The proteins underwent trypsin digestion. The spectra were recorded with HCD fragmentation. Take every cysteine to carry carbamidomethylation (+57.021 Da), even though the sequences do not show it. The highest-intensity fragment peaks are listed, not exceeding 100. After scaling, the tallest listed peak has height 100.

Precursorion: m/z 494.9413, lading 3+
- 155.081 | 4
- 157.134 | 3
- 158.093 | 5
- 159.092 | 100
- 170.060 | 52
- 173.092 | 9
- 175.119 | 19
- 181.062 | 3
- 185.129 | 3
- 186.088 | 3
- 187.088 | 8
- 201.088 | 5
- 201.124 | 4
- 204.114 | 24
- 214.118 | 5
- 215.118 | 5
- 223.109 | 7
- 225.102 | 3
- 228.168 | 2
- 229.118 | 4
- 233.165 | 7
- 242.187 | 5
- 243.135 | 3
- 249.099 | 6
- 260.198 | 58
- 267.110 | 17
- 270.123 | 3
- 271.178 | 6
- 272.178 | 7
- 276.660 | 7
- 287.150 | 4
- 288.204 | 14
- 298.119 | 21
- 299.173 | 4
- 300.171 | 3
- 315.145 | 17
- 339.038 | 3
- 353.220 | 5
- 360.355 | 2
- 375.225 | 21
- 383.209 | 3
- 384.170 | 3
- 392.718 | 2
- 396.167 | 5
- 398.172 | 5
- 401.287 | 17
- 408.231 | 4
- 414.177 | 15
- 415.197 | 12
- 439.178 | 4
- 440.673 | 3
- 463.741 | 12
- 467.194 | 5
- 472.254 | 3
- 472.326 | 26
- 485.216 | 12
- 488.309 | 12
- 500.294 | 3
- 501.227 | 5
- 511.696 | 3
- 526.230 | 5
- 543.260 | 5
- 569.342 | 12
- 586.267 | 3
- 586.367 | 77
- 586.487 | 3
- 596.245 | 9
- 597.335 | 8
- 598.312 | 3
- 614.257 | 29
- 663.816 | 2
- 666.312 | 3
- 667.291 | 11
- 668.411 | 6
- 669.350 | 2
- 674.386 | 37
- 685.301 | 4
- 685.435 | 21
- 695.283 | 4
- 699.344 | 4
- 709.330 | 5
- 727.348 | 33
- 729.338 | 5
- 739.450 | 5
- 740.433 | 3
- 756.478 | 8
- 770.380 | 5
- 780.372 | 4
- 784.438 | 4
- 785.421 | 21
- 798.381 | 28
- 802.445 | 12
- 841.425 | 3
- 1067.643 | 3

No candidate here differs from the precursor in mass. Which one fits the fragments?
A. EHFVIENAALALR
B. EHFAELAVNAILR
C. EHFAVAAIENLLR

Final answer: B, EHFAELAVNAILR.

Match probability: 99%
Marked peaks: y1-NH3+ at 158.09, y1+ at 175.12, b2-H2O+ at 249.10, b2+ at 267.11, y2-NH3+ at 271.18, y2+ at 288.20, NAI internal at 299.17, b3-H2O+ at 396.17, y3+ at 401.29, b3+ at 414.18, y4+ at 472.33, b4+ at 485.22, y5-NH3+ at 569.34, a5+ at 586.27, y5+ at 586.37, b5-H2O+ at 596.25, b11++ at 598.31, b5+ at 614.26, y6-NH3+ at 668.41, y6+ at 685.44, a6+ at 699.34, b6-H2O+ at 709.33, b6+ at 727.35, y7-NH3+ at 739.45, y7+ at 756.48, b7-H2O+ at 780.37, b7+ at 798.38